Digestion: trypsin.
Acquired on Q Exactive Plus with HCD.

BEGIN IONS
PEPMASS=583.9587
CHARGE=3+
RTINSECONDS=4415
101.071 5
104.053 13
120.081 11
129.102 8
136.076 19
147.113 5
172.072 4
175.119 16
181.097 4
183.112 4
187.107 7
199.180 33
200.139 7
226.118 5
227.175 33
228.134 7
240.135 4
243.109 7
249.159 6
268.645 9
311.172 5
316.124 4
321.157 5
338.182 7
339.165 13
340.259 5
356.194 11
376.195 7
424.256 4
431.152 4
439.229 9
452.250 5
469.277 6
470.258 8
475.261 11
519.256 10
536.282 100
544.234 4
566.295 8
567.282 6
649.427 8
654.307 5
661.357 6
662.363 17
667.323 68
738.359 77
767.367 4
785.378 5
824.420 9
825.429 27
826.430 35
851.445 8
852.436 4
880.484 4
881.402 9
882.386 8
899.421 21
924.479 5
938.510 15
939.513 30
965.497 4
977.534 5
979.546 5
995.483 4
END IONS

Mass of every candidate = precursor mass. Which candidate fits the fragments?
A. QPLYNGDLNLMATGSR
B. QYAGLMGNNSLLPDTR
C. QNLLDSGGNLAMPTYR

C, QNLLDSGGNLAMPTYR. Ion matches (b and y): 2 for A, 1 for B and 13 for C.

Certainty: confident, 99%
Identified fragments: y_1 = 175.119; y_2 = 338.182; y_3 = 439.229; y_4 = 536.282; y_4²⁺ = 268.645; y_5 = 667.323; y_6 = 738.359; y_7 = 851.445; b_2 = 243.109; b_3 = 356.194; b_4 = 469.277; b_8 = 785.378; b_9 = 899.421; y_2-NH3 = 321.157; y_4-NH3 = 519.256; b_3-NH3 = 339.165; b_4-NH3 = 452.250; b_5-H2O = 566.295; b_5-NH3 = 567.282; b_6-NH3 = 654.307; b_8-H2O = 767.367; b_10-NH3 = 995.483; a_1 = 101.071; int(GN) = 172.072; int(LL-CO) = 199.180; int(NL-CO) = 200.139; int(LL) = 227.175; int(NL) = 228.134; int(SGGN) = 316.124; imm. M = 104.053; imm. Y = 136.076